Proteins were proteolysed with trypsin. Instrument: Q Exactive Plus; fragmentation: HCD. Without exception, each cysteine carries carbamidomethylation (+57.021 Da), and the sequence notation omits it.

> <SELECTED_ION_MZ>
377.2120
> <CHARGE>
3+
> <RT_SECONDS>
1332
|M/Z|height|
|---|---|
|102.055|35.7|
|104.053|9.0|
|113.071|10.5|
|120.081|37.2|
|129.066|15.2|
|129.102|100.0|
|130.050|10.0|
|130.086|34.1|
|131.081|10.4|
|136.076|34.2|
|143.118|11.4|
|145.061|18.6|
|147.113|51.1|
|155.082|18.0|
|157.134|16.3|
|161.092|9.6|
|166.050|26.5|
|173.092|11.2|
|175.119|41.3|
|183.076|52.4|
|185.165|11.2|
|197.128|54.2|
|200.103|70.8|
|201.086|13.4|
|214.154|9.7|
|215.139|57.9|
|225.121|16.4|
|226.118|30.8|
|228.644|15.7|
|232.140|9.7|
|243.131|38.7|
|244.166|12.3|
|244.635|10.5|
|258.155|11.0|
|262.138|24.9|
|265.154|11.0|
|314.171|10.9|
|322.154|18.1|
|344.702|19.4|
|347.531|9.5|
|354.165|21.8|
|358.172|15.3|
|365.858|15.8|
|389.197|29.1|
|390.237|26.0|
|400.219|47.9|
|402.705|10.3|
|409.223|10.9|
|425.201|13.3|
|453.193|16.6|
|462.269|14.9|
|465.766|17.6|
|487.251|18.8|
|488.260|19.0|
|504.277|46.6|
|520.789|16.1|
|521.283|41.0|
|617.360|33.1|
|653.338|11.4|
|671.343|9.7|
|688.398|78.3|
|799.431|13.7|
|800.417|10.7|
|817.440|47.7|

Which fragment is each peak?
102.055  imm(E)
129.102  y1-H2O
130.086  y1-NH3
147.113  y1
173.092  int EA-CO
183.076  b2-NH3
200.103  b2
201.086  int EA
215.139  int IE-CO
225.121  int IE-H2O
243.131  int IE
262.138  y2
314.171  int IEA
344.702  y6^2+
358.172  int NKD
390.237  y3
400.219  y7-H2O^2+
409.223  y7^2+
425.201  b4-NH3
465.766  y8^2+
487.251  y4-NH3
504.277  y4
520.789  y9-H2O^2+
521.283  y9-NH3^2+
617.360  y5
688.398  y6
799.431  y7-H2O
800.417  y7-NH3
817.440  y7

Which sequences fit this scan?
1. AQIEALNKDK | 99%

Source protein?
C2 domain-containing protein (AXG93_879s1070, A0A176WS12), residues 1160 to 1169.

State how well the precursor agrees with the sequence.
The calculated m/z is 377.2119, so the error is +0.3 ppm.